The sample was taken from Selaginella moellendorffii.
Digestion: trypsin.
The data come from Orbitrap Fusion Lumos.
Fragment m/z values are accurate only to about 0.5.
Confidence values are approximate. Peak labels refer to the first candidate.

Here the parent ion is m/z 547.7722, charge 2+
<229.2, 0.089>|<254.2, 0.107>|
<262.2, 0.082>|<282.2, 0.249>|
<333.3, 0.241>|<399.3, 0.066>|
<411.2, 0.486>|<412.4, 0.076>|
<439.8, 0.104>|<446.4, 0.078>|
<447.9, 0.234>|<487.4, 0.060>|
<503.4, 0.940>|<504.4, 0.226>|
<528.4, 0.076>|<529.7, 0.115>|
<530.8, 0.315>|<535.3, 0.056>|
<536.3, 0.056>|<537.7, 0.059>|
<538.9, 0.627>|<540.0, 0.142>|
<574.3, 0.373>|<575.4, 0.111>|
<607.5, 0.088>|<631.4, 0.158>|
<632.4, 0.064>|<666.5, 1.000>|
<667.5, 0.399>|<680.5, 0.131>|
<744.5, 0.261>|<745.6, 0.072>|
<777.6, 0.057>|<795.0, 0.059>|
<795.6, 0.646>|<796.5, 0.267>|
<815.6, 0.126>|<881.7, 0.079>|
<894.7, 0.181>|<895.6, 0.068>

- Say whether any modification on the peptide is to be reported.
  No, nothing to report.

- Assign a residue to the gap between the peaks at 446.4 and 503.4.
  The separation is 57.0, consistent with glycine (G) at residue mass 57.0.

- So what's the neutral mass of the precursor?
  1093.530 Da, the result of (m/z minus 1.00728) times 2.

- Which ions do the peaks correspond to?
  262.2 (y2) | 333.3 (y3) | 446.4 (y4) | 503.4 (y5) | 666.5 (y6) | 795.6 (y7) | 894.7 (y8) | 447.9 (y8^2+) | 777.6 (y7-H2O) | 282.2 (b3-H2O) | 411.2 (b4-H2O) | 574.3 (b5-H2O) | 631.4 (b6-H2O) | 744.5 (b7-H2O) | 815.6 (b8-H2O) | 538.9 (precursor-H2O^2+) | 504.4 (y5 isotope) | 575.4 (b5-H2O isotope) | 667.5 (y6 isotope) | 745.6 (b7-H2O isotope) | 796.5 (y7 isotope) | 895.6 (y8 isotope)

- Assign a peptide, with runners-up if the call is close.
  EAVEYGLADK [high]

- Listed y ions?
  y2, y3, y4, y5, y6, y7 and y8.

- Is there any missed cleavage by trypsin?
  Count: 0.

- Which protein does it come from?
  ATP-dependent Clp protease proteolytic subunit (SELMODRAFT_424284, D8SPE0), residues 306 to 315; number of other genes with the same peptide: 1.

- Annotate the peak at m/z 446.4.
  Peak m/z 446.4 -> y4: the last 4 residues (LADK), charge 1+.